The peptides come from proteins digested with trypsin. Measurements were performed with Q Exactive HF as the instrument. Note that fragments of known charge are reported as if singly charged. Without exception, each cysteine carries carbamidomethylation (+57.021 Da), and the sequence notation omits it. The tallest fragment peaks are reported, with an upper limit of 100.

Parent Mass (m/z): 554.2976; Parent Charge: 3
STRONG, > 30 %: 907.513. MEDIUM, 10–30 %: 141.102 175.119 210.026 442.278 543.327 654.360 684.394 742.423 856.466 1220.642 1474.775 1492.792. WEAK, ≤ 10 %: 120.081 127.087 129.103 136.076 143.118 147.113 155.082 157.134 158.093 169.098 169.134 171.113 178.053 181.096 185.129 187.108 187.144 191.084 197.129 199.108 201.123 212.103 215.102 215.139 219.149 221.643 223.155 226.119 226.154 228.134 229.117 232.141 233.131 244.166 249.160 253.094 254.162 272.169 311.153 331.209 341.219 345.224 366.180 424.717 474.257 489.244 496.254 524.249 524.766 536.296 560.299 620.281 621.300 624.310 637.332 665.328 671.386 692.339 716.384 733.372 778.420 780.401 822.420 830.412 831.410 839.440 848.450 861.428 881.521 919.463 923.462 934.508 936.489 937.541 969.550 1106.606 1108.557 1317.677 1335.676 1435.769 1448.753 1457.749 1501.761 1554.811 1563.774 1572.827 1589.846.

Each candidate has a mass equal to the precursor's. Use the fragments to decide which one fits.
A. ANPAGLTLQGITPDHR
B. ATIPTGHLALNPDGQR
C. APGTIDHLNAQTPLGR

APGTIDHLNAQTPLGR, listed as C. Count of matched b and y ions: 5 for A, 2 for B and 19 for C.

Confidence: confident
Peak assignments: 175.119: y1, 232.141: y2, 345.224: y3, 442.278: y4, 221.643: y4^2, 543.327: y5, 272.169: y5^2, 671.386: y6, 742.423: y7, 856.466: y8, 969.550: y9, 1106.606: y10, 1435.769: y13, 1492.792: y14, 1589.846: y15, 169.098: b2, 226.119: b3, 692.339: b7, 919.463: b9, 158.093: y1-NH3, 654.360: y6-NH3, 839.440: y8-NH3, 1474.775: y14-H2O, 1572.827: y15-NH3, 141.102: a2, 366.180: int IDH, 621.300: int PGTIDH